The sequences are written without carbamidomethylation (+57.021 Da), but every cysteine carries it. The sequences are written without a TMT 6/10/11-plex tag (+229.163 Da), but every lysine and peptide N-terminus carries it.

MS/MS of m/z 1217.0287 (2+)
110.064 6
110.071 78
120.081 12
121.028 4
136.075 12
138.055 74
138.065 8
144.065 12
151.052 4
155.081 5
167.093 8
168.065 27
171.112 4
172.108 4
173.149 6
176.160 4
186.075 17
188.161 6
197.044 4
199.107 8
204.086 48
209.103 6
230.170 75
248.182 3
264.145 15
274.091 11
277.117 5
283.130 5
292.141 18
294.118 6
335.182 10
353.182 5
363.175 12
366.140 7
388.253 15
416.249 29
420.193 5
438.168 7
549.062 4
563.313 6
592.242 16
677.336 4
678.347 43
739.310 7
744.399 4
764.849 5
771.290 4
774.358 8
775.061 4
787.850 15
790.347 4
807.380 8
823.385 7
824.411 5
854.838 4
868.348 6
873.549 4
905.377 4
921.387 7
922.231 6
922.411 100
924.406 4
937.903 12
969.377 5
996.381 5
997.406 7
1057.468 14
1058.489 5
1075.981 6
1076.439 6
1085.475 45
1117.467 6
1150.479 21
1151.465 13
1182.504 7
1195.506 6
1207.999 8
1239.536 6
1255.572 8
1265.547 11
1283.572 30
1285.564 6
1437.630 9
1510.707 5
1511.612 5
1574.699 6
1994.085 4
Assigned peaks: immonium H (110.071) | immonium F (120.081) | immonium Y (136.075) | int. PG (155.081) | int. PT-CO (171.112) | int. PT (199.107) | int. HA (209.103) | tag ion (230.170) | int. FE (277.117) | y2 (283.130) | int. PGH (292.141) | int. PTPG (353.182) | int. PGHA (363.175) | a1 (388.253) | b1 (416.249) | b2 (563.313) | b3 (678.347) | b11^2+ (787.850) | b4 (807.380) | b12^2+ (823.385) | b5 (922.411) | b15^2+ (937.903) | b17^2+ (1075.981) | b6 (1085.475) | b18-H2O^2+ (1117.467) | y11 (1150.479) | a8 (1255.572) | b8-H2O (1265.547) | b8 (1283.572) | b10 (1437.630) | b11 (1574.699)
Sequences that fit:
1) WFDEDYPTPGHAGGDFETY [99%]
PTMs: only the fixed ones; Precursor error: -0.3 ppm; Bonds covered: 12 of 18; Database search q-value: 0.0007; Taxon: Equus caballus; Precursor neutral mass: 2432.043 Da; Order not shown by the fragments: P7-T8, P9-G10, G13-D15, F16-E17, T18-Y19

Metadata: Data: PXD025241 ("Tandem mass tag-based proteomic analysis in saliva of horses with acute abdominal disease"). The analysed material came from Equus caballus. Conditions of this sample: material: saliva; mixed conditions: acute abdominal disease and healthy horses with pooled internal standard. Digestion of the proteins employed trypsin. Measurements were performed with Q Exactive Plus as the instrument.